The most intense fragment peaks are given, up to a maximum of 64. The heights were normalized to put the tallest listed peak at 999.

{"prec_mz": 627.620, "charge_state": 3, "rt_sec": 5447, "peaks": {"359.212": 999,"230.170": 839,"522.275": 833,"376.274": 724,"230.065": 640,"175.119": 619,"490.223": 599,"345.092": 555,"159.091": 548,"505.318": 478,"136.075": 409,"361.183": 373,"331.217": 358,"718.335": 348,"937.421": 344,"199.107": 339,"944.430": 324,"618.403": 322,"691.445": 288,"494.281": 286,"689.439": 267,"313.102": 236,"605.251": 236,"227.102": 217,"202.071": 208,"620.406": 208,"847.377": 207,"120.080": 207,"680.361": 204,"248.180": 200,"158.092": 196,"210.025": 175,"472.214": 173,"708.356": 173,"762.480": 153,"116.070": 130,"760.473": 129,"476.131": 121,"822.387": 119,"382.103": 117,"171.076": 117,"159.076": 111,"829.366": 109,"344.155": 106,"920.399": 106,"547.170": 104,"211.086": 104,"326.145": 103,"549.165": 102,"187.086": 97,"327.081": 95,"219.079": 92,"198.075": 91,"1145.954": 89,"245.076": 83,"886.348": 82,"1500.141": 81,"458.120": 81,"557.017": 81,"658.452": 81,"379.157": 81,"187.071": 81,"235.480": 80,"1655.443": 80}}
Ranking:
1. (tmt)-EYWNDPELDEGER [0.99]
Modifications: a TMT 6/10/11-plex tag on the N-terminus | Formula: C79[13C]4H118N19[15N]O30 | Intensity explained: 57% | Measured neutral mass: 1879.838 Da | Stretches of unproven order: N4-D5, G11-E12
Peak assignments: 175.119 y1; 361.183 y3; 490.223 y4; 605.251 y5; 718.335 y6; 847.377 y7; 944.430 y8; 359.212 b1; 522.275 b2; 708.356 b3; 937.421 b5; 158.092 y1-NH3; 344.155 y3-NH3; 472.214 y4-H2O; 829.366 y7-H2O; 920.399 b5-NH3; 331.217 a1; 494.281 a2; 680.361 a3; 159.076 internal-EG-CO; 187.071 internal-EG; 199.107 internal-PE-CO; 227.102 internal-PE; 245.076 internal-DE; 136.075 Imm-Y; 159.091 Imm-W; 230.170 intact tag

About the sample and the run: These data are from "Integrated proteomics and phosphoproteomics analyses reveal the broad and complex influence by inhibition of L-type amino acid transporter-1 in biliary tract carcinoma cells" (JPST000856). The material is from Homo sapiens. Sample details: strain: KKU-100; material: biliary tract cancer cells; extract: whole proteome. Digestion enzyme: trypsin. The measurements were made on Q Exactive.